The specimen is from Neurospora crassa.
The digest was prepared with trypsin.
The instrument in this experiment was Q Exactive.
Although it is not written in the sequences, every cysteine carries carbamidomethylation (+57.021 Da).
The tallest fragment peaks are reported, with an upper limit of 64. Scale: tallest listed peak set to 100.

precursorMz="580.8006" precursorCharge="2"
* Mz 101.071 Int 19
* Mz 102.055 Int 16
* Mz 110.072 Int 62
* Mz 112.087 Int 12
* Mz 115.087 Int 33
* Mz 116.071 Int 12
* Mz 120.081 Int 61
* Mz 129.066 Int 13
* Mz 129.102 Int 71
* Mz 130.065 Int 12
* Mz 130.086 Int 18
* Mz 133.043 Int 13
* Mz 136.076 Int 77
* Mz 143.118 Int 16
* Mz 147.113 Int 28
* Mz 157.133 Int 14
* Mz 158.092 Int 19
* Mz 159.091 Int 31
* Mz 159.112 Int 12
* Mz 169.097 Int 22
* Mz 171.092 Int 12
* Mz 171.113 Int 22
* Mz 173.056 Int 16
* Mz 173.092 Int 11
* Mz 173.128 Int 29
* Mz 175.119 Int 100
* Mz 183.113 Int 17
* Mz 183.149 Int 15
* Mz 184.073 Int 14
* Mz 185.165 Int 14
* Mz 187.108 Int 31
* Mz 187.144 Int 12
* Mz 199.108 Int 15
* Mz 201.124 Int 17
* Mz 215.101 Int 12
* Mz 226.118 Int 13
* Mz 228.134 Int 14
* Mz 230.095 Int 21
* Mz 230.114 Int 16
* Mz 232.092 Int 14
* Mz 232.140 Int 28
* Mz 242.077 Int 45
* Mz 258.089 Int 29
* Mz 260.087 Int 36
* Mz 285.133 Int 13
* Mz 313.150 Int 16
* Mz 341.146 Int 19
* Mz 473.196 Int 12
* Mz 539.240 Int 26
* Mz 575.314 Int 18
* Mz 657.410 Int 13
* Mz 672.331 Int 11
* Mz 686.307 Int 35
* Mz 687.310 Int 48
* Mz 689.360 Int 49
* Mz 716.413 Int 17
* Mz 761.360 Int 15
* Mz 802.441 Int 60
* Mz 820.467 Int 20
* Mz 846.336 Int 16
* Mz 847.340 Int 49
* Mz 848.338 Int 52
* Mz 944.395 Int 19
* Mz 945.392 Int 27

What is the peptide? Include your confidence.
{"DGSVLNTLADR": "firm"}

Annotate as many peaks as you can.
Imm-R-NH3 = 112.087 | y1-NH3 = 158.092 | b2 = 173.056 | y1 = 175.119 | a3 = 232.092 | b3-H2O = 242.077 | b3 = 260.087 | b4-H2O = 341.146 | y5 = 575.314 | y6-NH3 = 672.331 | y6 = 689.360 | y7 = 802.441

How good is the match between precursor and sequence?
Since the calculated m/z is 580.7989, the error works out to +2.9 ppm.

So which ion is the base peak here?
The ion y1 accounts for m/z 175.119: the last residue (R), charge 1+.